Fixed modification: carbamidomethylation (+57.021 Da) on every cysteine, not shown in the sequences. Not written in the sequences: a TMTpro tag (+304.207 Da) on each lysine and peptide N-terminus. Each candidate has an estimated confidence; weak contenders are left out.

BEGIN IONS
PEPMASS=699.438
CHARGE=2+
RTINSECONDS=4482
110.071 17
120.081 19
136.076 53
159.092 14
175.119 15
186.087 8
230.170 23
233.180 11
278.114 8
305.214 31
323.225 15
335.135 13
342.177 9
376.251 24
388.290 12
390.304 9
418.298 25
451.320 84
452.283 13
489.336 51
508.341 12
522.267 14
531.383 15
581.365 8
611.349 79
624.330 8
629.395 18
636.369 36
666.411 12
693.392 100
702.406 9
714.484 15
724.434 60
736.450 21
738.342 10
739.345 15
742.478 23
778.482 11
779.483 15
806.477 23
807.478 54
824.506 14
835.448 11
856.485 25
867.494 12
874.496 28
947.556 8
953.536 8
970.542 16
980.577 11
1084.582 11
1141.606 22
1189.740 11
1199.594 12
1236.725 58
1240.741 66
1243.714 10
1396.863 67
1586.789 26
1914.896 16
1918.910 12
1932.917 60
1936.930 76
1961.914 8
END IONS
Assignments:
m/z 451.320: y1
m/z 736.450: y4
m/z 867.494: y5
m/z 980.577: y6
m/z 418.298: b1
m/z 531.383: b2
m/z 947.556: b6
m/z 390.304: a1
m/z 305.214: cleaved tag
Suggested sequence: IIMGLDK, probability 0.90
Chemical formula: C51[13C]14H114N10[15N]4O16S; Protein match: Nuclear cap-binding protein subunit 2 (Ncbp2, B1WC40); Location: 69-75; Organism: Rattus norvegicus; Measured neutral mass: 1396.861 Da; Residues whose order the peaks leave open: G4-D6

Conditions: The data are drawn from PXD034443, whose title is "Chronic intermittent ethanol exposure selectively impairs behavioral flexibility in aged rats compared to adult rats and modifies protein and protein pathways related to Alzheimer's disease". Species of origin: Rattus norvegicus. The sample: material: hippocampus; time: young adult (8 weeks old at start); tmt mix: ethanol gavage and water gavage rats; fraction: 17. Peptides were generated by digestion with trypsin. Data were collected on Q Exactive HF.